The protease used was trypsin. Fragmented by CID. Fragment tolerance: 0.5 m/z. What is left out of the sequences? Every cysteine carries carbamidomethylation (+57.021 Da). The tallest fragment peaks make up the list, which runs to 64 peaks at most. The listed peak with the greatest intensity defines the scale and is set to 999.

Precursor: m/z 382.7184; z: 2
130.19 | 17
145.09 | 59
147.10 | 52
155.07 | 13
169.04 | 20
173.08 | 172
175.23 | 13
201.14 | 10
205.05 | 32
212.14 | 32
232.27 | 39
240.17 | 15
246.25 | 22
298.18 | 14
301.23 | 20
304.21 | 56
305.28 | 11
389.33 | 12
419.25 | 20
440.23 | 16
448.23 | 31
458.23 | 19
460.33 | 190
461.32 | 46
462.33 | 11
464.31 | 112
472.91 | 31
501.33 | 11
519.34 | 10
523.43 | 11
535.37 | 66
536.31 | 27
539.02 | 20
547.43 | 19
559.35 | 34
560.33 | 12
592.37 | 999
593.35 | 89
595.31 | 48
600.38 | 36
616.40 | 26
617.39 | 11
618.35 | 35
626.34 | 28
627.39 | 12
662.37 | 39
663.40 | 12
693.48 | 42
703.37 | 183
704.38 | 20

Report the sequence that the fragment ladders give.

The precursor ion at m/z 382.7184 carries charge 2+, so its neutral mass is 763.422 Da.

Here is the y series, read from the C-terminus and starting from water plus a proton (19.018):
y1 147.10: +128.08 = K/Q
y2 246.25: +99.15 = V
y4 464.31: +218.06 = perhaps A + F, or A + M(+15.99), or M + S (order unknown)
y5 535.37: +71.06 = A
y6 592.37: +57.00 = G
y7 693.48: +101.11 = T
What remains between the final y ion and the whole peptide (MH+)? 70.95 = A

Reading the b ions from the N-terminus, with a proton (1.007) as the start:
b2 173.08: +172.07 = perhaps A + T, or D + G (order unknown)
b ion 301.23: +128.15 = perhaps K/Q, or A + G (order unknown)
b ion 448.23: +147.00 = F
b ion 618.35: +170.12 = perhaps A + V, or G + L/I (order unknown)
Delta mass, final b ion to full peptide (MH+ minus water): 128.07 = K/Q

From b 448.23, y 246.25 and the neutral mass: 70.96 = A

Peptide matched to the spectrum: ATGAFAVK, computed mass 763.423 Da. Caveat: nothing in these steps tells K from Q.

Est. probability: 0.99
Fragment ions: 592.37 [y6] | 173.08 [b2] | 464.31 [y4] | 593.35 [y6+i] | 535.37 [y5] | 145.09 [a2] | 147.10 [y1] | 693.48 [y7] | 600.38 [b7-H2O] | 618.35 [b7] | 212.14 [b3-H2O] | 448.23 [b5] | 536.31 [y5+i] | 246.25 [y2] | 301.23 [b4]